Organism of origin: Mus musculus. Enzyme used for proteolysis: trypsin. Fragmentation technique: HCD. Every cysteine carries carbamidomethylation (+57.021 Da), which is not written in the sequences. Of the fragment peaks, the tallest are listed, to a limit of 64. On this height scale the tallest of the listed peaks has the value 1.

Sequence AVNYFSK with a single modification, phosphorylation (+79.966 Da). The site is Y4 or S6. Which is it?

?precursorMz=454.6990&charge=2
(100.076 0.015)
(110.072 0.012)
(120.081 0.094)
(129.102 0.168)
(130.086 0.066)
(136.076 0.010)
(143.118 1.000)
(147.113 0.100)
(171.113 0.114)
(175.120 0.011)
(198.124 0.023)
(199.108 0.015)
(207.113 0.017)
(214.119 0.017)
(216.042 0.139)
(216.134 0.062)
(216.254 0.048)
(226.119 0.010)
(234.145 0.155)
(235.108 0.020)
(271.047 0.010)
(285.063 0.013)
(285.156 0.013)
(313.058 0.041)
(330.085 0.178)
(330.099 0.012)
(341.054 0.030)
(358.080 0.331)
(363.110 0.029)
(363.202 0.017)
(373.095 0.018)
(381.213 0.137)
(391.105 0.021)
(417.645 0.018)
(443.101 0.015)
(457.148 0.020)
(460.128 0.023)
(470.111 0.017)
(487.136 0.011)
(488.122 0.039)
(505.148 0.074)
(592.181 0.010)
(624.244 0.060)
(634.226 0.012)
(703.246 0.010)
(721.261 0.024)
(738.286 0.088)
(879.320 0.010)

Y4 is the site: AVNY(ph)FSK. The signal assigned to y2 at 234.145 and y3 at 381.213 is compatible with Y4 and not with S6.

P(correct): 99%
What each peak is:
ion	m/z
immonium F	120.081
y1-H2O	129.102
y1-NH3	130.086
immonium Y	136.076
a2	143.118
y1	147.113
b2	171.113
int. FS-CO	207.113
int. VN	214.119
immonium Y(ph)	216.042
y2-H2O	216.134
y2	234.145
int. FS	235.108
b3	285.156
int. NY(ph)-CO	330.085
int. NY(ph)	358.080
int. Y(ph)F-CO	363.110
y3-H2O	363.202
y3	381.213
int. Y(ph)F	391.105
int. VNY(ph)	457.148
int. NY(ph)F	505.148
int. NY(ph)FS	592.181
y4	624.244
y5-NH3	721.261
y5	738.286